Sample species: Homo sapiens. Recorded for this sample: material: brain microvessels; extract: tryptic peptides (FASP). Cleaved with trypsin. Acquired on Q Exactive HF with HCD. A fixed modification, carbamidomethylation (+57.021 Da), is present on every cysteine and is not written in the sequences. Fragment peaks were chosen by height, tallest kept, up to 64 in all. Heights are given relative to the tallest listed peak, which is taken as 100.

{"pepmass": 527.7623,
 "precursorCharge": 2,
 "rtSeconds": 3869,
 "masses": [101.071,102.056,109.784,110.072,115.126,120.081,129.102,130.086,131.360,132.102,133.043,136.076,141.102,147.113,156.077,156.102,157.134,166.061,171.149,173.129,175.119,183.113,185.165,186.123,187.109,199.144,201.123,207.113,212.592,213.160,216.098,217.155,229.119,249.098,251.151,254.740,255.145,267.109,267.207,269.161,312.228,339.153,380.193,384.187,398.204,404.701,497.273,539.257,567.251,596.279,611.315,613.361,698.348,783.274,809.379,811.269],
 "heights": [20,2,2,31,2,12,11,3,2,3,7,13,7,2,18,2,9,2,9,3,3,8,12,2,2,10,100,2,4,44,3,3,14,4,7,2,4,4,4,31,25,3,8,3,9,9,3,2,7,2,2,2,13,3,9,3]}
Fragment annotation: 132.10 y1 +L, 269.16 y2 +H, 398.20 y3 +E, 497.27 y4 +V, 611.32 y5 +N, 698.35 y6 +S, 229.12 b2 +DL, 251.15 y2-H2O, 380.19 y3-H2O, 809.38 y7-NH3, 404.70 y7-H2O^2, 201.12 a2, 216.10 int. QS, 249.10 int. EH-H2O, 267.11 int. EH, 101.07 Imm-Q, 102.06 Imm-E, 110.07 Imm-H
Sequence: DLQSNVEHL (prob. 99%)
Theoretical neutral mass: 1053.5091 Da
Mass error: +0.9 ppm
Backbone bonds with an ion: 7 of 8
Species: Homo sapiens
Peptide ends: one end was not made by the enzyme
Residues the ladder does not order: D1-L2